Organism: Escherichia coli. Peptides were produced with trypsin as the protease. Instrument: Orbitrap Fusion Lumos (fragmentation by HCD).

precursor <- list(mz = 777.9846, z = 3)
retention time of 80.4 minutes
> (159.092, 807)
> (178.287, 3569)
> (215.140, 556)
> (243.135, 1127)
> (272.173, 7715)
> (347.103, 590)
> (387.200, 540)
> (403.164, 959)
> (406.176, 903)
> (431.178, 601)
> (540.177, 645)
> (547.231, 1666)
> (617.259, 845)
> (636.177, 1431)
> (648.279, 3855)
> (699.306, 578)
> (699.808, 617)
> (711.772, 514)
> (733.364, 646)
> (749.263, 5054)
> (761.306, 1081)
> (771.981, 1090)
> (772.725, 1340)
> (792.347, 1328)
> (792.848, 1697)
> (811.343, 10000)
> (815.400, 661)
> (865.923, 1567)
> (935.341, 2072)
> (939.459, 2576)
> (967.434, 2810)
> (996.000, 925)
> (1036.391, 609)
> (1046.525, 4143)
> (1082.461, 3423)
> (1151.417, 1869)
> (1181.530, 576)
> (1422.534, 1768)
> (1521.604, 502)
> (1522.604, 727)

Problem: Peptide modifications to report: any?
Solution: Yes, the peptide bears carbamidomethylation on C3, carbamidomethylation on C4 and carbamidomethylation on C16.

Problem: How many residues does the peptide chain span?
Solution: It contains 19 residues.

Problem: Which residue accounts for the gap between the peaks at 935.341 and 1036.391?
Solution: The two peaks differ by 101.050; this matches threonine (T), residue mass 101.048.

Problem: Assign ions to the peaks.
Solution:
| m/z | ion |
|---|---|
| 272.17 | y2 |
| 387.20 | y3 |
| 547.23 | y4 |
| 648.28 | y5 |
| 811.34 | y6 |
| 406.18 | y6 2+ |
| 967.43 | y8 |
| 1082.46 | y9 |
| 1181.53 | y10 |
| 699.31 | y12 2+ |
| 792.35 | y13 2+ |
| 347.10 | b3 |
| 636.18 | b5 |
| 749.26 | b6 |
| 935.34 | b7 |
| 1036.39 | b8 |
| 1151.42 | b9 |
| 1422.53 | b12 |
| 1521.60 | b13 |
| 771.98 | p-H2O 3+ |
| 215.14 | int. EI-CO |
| 243.14 | int. EI |
| 403.16 | int. C[Carbamidomethyl]EI |
| 431.18 | int. TDVD |
| 540.18 | int. YTC[Carbamidomethyl]D |
| 159.09 | W immonium |
| 699.81 | y12 2+ isotope |
| 792.85 | y13 2+ isotope |
| 1522.60 | b13 isotope |

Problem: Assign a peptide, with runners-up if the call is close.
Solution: ADC[Carbamidomethyl]C[Carbamidomethyl]EIWTDVDGVYTC[Carbamidomethyl]DPR (almost certain)

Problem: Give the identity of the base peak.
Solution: Assignment for m/z 811.343: y6, i.e. the last 6 residues (YTCDPR), charge 1+.

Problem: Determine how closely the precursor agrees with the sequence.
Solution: m/z (calc) = 777.9820; error = +3.3 ppm.

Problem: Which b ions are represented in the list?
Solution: b3, b5, b6, b7, b8, b9, b12 and b13.

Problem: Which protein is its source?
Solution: Bifunctional aspartokinase/homoserine dehydrogenase 1 (thrA, P00561), residues 220 to 238.